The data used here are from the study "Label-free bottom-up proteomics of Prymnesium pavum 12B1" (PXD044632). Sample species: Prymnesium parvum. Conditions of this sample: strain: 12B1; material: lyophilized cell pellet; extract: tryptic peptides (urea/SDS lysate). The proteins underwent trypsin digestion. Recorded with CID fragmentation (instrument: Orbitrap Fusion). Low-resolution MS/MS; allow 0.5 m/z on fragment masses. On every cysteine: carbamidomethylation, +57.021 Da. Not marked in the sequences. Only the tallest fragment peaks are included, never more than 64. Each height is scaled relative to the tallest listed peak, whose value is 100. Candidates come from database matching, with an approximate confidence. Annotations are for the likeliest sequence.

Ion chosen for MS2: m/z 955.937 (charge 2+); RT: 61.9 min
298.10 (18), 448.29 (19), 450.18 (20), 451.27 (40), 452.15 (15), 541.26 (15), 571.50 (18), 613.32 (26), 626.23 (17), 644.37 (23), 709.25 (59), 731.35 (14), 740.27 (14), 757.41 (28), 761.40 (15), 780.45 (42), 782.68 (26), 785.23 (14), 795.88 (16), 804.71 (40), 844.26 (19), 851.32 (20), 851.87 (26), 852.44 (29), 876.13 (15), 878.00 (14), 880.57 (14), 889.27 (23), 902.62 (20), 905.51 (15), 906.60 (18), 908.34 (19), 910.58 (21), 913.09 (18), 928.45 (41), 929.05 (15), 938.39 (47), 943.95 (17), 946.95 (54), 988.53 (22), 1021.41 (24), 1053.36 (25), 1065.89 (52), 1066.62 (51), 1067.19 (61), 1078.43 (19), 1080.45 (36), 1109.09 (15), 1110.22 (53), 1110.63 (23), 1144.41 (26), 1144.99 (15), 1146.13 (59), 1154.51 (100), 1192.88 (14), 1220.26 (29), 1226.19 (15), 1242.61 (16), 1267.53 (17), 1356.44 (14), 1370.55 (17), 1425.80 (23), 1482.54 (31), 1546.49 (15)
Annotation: 448.29 [y4], 626.23 [b7-H2O], 644.37 [b7], 709.25 [y6], 757.41 [b8], 780.45 [y7], 851.32 [y8], 938.39 [y9], 946.95 [prec-H2O++], 1053.36 [y10], 1154.51 [y11], 1267.53 [y12], 1482.54 [y15]
Possible identities:
#1 LEVSGGTITDSAATCDGTR 0.99
Elemental formula: C75H127N23O33S
Bonds covered: 9 of 18
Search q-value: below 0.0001
Source protein: L-ascorbate peroxidase (AB1Y20_022180, A0AB34JIS6)
Position in protein: 108-126
Organism: Prymnesium parvum
Observed mass: 1909.859 Da